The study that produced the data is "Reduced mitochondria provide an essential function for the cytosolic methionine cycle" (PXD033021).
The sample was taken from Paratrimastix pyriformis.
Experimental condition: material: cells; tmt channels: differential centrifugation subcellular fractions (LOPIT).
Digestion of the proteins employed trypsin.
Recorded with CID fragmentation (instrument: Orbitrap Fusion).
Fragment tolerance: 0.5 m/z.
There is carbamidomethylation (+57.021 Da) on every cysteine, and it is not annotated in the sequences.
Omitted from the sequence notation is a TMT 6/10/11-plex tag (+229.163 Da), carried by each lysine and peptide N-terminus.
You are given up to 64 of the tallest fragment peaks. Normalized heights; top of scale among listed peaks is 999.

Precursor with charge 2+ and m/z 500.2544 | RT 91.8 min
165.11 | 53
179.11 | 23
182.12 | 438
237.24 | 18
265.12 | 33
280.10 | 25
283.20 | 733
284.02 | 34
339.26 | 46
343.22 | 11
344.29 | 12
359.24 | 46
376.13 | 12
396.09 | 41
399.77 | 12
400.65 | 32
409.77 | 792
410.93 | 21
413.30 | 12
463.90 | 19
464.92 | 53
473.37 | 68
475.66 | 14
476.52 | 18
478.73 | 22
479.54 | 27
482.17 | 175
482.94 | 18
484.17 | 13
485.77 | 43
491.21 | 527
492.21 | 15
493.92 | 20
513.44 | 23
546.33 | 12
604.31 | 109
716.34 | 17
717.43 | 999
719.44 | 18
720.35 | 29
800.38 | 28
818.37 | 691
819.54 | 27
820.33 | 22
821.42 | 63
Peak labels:
717.43 b5
283.20 y2
818.37 b6
491.21 p-H2O^2
182.12 y1
604.31 b4
473.37 b3
165.11 y1-NH3
265.12 y2-H2O
800.38 b6-H2O
819.54 b6 13C
Leading candidate: GGEMITY - 0.98
Modifications: only the fixed ones; Molecular formula: C41[13C]4H71N8[15N]O14S; Monoisotopic mass: 998.4946 Da; Share of listed intensity explained: 68%; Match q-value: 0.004; Taxon: Paratrimastix pyriformis; Precursor neutral mass: 998.494 Da; Order not fixed by the main ion series: G1-E3